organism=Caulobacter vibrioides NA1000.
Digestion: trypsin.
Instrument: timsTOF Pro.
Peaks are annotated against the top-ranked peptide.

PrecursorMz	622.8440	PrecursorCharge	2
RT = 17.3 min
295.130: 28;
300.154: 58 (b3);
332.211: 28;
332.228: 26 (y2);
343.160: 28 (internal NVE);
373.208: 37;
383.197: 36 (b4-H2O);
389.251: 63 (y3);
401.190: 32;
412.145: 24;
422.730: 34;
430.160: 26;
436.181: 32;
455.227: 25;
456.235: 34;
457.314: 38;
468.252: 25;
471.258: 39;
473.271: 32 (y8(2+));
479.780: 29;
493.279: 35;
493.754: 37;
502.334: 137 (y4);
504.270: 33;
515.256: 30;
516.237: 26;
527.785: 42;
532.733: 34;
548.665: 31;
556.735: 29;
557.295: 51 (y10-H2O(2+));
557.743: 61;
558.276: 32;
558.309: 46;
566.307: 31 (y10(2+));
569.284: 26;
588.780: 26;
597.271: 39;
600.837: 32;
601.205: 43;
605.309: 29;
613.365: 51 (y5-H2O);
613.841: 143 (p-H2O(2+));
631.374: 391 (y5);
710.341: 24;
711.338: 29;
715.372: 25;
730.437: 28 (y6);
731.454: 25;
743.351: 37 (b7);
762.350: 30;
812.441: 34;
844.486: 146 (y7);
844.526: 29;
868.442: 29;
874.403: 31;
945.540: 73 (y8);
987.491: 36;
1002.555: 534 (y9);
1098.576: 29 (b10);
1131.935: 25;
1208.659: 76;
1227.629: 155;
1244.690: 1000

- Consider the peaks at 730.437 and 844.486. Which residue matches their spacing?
  Delta = 114.049; match: asparagine (N) (residue mass 114.043).

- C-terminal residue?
  K = lysine.

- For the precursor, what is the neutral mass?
  That works out to 1243.673 Da: (m/z − 1.00728) × 2.

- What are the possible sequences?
  LEGTNVELGK[+57.0215]K - highly likely